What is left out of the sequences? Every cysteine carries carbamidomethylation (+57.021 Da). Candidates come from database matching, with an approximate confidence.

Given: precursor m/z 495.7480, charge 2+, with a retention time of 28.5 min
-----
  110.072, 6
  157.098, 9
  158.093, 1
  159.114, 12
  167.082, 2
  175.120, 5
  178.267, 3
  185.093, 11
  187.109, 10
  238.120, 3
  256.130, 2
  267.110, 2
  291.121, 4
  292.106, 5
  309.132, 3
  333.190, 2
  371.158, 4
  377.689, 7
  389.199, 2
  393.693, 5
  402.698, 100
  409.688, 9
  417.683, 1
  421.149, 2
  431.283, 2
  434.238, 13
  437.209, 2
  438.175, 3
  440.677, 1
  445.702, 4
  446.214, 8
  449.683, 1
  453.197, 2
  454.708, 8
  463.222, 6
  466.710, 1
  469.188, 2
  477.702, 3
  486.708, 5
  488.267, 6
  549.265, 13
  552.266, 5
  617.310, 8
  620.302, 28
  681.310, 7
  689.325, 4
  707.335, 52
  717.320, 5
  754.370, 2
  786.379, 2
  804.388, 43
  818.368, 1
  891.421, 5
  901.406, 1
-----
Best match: VSPSADTSAR, high
Modified residues: none
Elemental formula: C39H67N13O17
Calculated monoisotopic mass: 989.4778 Da
Error: +3.7 ppm
Matched intensity: 74%
Backbone bonds with an ion: 8 of 9
Source protein: Transcription-repair-coupling factor (mfd, Q2K8F7)
Protein positions: 81-90
Measured neutral mass: 989.481 Da
Order taken from the database: S8-A9
Matched peaks:
  157.098 int. SP-CO
  158.093 y1-NH3+
  159.114 a2+
  167.082 int. SP-H2O
  175.120 y1+
  185.093 int. SP
  187.109 b2+
  238.120 int. PSA-H2O
  256.130 int. PSA
  333.190 y3+
  371.158 int. PSAD
  393.693 y8-H2O++
  402.698 y8++
  434.238 y4+
  437.209 y9-H2O++
  446.214 y9++
  549.265 y5+
  620.302 y6+
  689.325 y7-H2O+
  707.335 y7+
  786.379 y8-H2O+
  804.388 y8+
  891.421 y9+
Likely interfering peptide: GNHEVM(+15.99)MR, charge 2, m/z 495.22; its peaks: b3+ 309.132, b4+ 438.175, y3+ 453.197, y4+ 552.266, y5+ 681.310, y6+ 818.368

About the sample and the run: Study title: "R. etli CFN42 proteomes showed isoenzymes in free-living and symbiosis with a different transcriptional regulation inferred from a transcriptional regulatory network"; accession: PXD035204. The specimen is from Rhizobium etli CFN 42. Conditions of this sample: strain: CFN42; material: bacteroids from root nodules; setting: symbiosis with Phaseolus vulgaris; time: 18 days post-inoculation. The peptides come from proteins digested with trypsin. Precursors were fragmented using HCD; instrument: LTQ.